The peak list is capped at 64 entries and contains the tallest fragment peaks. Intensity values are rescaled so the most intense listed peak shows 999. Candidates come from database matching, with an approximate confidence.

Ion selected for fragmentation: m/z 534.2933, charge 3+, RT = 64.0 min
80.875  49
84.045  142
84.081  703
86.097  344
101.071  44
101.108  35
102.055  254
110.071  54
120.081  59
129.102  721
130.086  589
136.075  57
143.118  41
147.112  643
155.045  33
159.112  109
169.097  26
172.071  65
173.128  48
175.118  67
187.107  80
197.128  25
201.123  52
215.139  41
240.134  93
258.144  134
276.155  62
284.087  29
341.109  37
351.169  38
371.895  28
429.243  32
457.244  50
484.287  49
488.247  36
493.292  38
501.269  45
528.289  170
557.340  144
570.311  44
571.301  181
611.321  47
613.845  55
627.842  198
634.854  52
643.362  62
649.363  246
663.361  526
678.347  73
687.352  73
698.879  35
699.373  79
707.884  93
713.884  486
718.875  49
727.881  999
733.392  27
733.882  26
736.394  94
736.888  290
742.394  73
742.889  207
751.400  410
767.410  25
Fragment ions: 147.112 y(1), 276.155 y(2), 557.340 y(9)^2, 643.362 y(11)^2, 429.243 y(11)^3, 707.884 y(12)^2, 751.400 y(13)^2, 501.269 y(13)^3, 187.107 b(2), 457.244 b(8)^2, 571.301 b(10)^2, 627.842 b(11)^2, 663.361 b(12)^2, 727.881 b(13)^2, 129.102 y(1)-H2O, 130.086 y(1)-NH3, 258.144 y(2)-H2O, 634.854 y(11)-NH3^2, 698.879 y(12)-H2O^2, 699.373 y(12)-NH3^2, 742.394 y(13)-H2O^2, 742.889 y(13)-NH3^2, 169.097 b(2)-H2O, 718.875 b(13)-H2O^2, 159.112 a(2), 528.289 p-H2O^3, 84.045 imm E-H2O, 84.081 imm K-NH3, 86.097 imm L/I, 101.108 imm K, 102.055 imm E
Possible identities:
* VSEGDRLRVELAEK, probability 0.99
Mods: none
Theoretical neutral mass: 1599.8580 Da
Mass error: +0.0 ppm
From protein: Myosin-10 (MYH10, P35580)
Neutral mass: 1599.858 Da
Residues whose order the peaks leave open: G4-D5, R6-R8, V9-E10

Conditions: Organism of origin: Homo sapiens. Sample conditions: material: liver tissue; extract: insoluble fraction (RIPA pellet re-extraction). Proteolytic enzyme: trypsin. Instrument: Q Exactive Plus (fragmentation by HCD).